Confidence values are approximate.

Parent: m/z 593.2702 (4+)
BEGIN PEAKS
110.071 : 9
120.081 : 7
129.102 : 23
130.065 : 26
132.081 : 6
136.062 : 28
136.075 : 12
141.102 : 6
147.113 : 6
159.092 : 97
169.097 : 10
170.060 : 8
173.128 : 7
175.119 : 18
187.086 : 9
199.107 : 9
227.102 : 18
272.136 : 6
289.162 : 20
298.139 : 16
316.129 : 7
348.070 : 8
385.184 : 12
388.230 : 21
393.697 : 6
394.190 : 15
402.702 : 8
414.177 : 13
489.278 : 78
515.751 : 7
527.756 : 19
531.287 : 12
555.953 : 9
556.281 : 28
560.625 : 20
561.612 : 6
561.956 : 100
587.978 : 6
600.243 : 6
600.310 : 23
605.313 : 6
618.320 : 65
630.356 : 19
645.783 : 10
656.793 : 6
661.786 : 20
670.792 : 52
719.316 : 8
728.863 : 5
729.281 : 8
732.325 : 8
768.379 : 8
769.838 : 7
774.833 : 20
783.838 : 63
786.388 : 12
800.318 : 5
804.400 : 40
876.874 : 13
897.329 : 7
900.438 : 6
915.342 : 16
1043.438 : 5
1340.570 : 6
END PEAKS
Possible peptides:
1. EFHGEEADKPAEPEWETVNR, probability 99%
Modifications: none
Monoisotopic mass: 2369.0560 Da
Mass error: -1.8 ppm
Matched intensity: 64%
Backbone bonds with an ion: 14 of 19
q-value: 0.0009
Species: Pseudomonas aeruginosa
Fragment assignments:
| m/z | ion |
|---|---|
| 175.119 | y1 +R |
| 289.162 | y2 +N |
| 388.230 | y3 +V |
| 489.278 | y4 +T |
| 618.320 | y5 +E |
| 804.400 | y6 +W |
| 402.702 | y6++ |
| 515.751 | y8++ +PE |
| 414.177 | b3 +EFH |
| 600.243 | b5 +GE |
| 729.281 | b6 +E |
| 800.318 | b7 +A |
| 915.342 | b8 +D |
| 1043.438 | b9 +K |
| 1340.570 | b12 +PAE |
| 670.792 | b12++ |
| 719.316 | b13++ +P |
| 783.838 | b14++ +E |
| 876.874 | b15++ +W |
| 272.136 | y2-NH3 |
| 600.310 | y5-H2O |
| 786.388 | y6-H2O |
| 393.697 | y6-H2O++ |
| 394.190 | y6-NH3++ |
| 897.329 | b8-H2O |
| 661.786 | b12-H2O++ |
| 774.833 | b14-H2O++ |
| 141.102 | PA-CO internal |
| 169.097 | PA internal |
| 199.107 | EP-CO internal |
| 227.102 | EP internal |
| 298.139 | PAE internal |
| 316.129 | EW internal |
| 110.071 | imm(H) |
| 120.081 | imm(F) |
| 159.092 | imm(W) |

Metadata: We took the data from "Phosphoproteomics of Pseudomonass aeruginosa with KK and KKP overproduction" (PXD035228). The sample was sourced from Pseudomonas aeruginosa PAO1. Digested with trypsin. Spectra were acquired by HCD fragmentation; the instrument was Q Exactive HF.